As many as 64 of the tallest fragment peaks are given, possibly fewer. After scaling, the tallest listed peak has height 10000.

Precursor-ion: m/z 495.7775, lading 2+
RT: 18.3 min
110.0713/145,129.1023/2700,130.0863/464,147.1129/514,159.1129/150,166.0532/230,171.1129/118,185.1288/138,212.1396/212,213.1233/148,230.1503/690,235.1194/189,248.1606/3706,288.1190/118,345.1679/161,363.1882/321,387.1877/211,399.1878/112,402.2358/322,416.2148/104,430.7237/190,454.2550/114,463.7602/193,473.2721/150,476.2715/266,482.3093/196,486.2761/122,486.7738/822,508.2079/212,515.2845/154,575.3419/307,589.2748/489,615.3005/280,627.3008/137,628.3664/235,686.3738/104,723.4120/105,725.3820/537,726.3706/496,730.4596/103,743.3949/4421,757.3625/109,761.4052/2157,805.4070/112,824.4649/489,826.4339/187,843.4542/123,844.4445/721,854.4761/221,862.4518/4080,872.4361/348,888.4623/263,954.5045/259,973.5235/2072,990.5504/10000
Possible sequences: {"KTGEVLDTK": "very high, 99%"}
Chemical formula: C42H75N11O16 | Calculated monoisotopic mass: 989.5393 Da | Intensity explained: 81% | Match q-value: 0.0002 | Species: Homo sapiens
Interpreted peaks:
y_1: 147.11
y_2: 248.16
y_3: 363.19
y_4: 476.27
y_5: 575.34
y_7: 761.41
y_8: 862.45
b_2: 230.15
b_4: 416.21
b_5: 515.28
b_6: 628.37
b_7: 743.39
b_8: 844.44
y_1-H2O: 129.10
y_1-NH3: 130.09
y_6-H2O: 686.37
b_2-H2O: 212.14
b_2-NH3: 213.12
b_4-NH3: 399.19
b_7-H2O: 725.38
b_7-NH3: 726.37
b_8-H2O: 826.43
precursor-H2O++: 486.77
precursor: 990.55
int. TGE: 288.12
int. TGEV: 387.19

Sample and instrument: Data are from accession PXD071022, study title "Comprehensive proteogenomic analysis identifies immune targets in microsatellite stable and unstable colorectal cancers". Species sampled: Homo sapiens. The sample: material: primary tumor tissue (colon); clinical group: gastrointestinal stromal tumor; extract: HLA class I peptides (W6/32 immunoprecipitation). Digestion enzyme: none used. Instrument for these spectra: Orbitrap Ascend.